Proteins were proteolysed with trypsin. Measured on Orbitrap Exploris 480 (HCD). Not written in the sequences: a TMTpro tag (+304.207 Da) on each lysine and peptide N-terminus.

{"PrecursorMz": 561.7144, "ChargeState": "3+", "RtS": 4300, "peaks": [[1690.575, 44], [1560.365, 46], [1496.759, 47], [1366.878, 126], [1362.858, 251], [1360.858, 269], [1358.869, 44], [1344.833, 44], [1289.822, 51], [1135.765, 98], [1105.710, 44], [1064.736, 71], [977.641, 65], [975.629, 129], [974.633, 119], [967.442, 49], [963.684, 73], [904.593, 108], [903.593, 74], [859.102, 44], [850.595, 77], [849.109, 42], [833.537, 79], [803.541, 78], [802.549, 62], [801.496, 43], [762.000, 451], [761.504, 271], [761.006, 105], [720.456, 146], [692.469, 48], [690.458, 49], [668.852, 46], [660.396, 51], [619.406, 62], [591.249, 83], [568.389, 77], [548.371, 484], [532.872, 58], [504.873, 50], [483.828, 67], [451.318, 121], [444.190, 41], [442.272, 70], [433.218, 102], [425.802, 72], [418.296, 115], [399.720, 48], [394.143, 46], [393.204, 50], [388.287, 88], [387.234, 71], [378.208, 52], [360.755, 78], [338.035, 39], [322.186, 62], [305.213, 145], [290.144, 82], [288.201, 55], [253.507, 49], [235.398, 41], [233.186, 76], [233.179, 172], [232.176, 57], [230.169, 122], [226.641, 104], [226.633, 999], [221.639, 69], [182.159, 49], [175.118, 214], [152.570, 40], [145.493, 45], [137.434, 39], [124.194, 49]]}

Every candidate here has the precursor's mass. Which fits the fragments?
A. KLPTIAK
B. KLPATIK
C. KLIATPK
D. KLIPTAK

Answer: C, KLIATPK.

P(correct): 0.95
Labelled peaks: intact tag 305.213, b2^2+ 425.802, y1 451.318, y2 548.371, b5^2+ 568.389, y4 720.456, y5 833.537, b2 850.595, b3 963.684, b5 1135.765